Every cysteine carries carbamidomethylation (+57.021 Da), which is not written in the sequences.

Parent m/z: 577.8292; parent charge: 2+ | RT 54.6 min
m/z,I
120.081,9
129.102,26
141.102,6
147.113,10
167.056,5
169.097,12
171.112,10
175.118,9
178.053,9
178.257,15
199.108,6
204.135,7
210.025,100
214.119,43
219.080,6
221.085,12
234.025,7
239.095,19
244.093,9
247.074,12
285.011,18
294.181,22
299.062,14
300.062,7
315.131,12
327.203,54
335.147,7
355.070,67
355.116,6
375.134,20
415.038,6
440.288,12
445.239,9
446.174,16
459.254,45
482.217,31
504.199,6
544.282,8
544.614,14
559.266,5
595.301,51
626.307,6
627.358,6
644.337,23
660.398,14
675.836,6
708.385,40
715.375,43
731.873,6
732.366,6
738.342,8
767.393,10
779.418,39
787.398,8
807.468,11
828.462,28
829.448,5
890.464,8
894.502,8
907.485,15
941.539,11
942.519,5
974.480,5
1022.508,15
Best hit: [Carbamyl]-AVLIAGQPGTGK (prob. 85%)
Chemical formula: C50H87N15O16 | Mass error: -1.4 ppm | Explained intensity: 28% | Bonds covered: 7 of 11 | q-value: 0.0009 | From protein: RuvB-like 2 (Ruvbl2, Q9WTM5) | Position in protein: 72-83 | Species: Mus musculus | Measured neutral mass: 1153.644 Da | Order not shown by the fragments: A1-V2, G6-Q7, P8-T10
Marked peaks:
129.102 → y1-H2O
147.113 → y1
204.135 → y2
214.119 → b2
327.203 → b3
440.288 → b4
459.254 → y5
644.337 → y7
715.375 → y8
828.462 → y9
941.539 → y10

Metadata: This one is from Mus musculus. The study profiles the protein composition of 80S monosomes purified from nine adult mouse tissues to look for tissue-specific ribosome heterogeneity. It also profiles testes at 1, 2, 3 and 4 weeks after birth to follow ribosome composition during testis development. The sample: material: testis; time: 4 weeks postnatal; extract: 80S ribosome (monosome) proteins. Digestion enzyme: trypsin. Instrument used: Orbitrap Fusion Lumos. Fragmentation used: HCD.